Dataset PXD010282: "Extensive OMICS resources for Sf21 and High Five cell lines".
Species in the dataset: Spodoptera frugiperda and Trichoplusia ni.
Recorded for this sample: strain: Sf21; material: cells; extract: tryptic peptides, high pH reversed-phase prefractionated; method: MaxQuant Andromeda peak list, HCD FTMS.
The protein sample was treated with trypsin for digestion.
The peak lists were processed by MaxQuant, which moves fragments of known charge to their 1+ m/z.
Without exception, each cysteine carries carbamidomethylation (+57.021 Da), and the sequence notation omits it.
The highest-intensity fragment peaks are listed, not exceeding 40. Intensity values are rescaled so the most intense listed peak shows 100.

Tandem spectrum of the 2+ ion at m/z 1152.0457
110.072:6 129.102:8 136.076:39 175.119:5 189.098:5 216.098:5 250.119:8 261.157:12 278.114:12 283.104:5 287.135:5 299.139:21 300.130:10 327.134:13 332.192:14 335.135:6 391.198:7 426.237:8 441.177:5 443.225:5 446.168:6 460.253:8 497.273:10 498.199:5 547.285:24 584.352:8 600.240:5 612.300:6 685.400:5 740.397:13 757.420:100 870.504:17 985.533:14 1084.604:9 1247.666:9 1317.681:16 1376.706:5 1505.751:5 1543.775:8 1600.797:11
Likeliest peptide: YYNGQTAEEYVDIPLSQANK (confident, 99%)
Modified residues: none
Calculated mass: 2302.0754 Da
Precursor error: +0.6 ppm
Matched intensity: 81%
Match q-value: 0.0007
Measured neutral mass: 2302.077 Da
Order taken from the database: Q5-A7, P14-L15, N19-K20
Identified fragments:
757.420	y7+
136.076	Imm-Y
547.285	y5+
299.139	a2+
870.504	y8+
985.533	y9+
332.192	y3+
327.134	b2+
740.397	y7-NH3+
278.114	YN internal
261.157	y2+
497.273	PLSQA internal
300.130	NGQ internal
1084.604	y10+
1247.666	y11+
250.119	YN-CO internal
460.253	y4+
426.237	PLSQ internal
129.102	y1-H2O+
335.135	YNG internal
1505.751	y13+
287.135	GQT internal
216.098	SQ internal
498.199	b4+
1376.706	y12+
441.177	b3+
443.225	y4-NH3+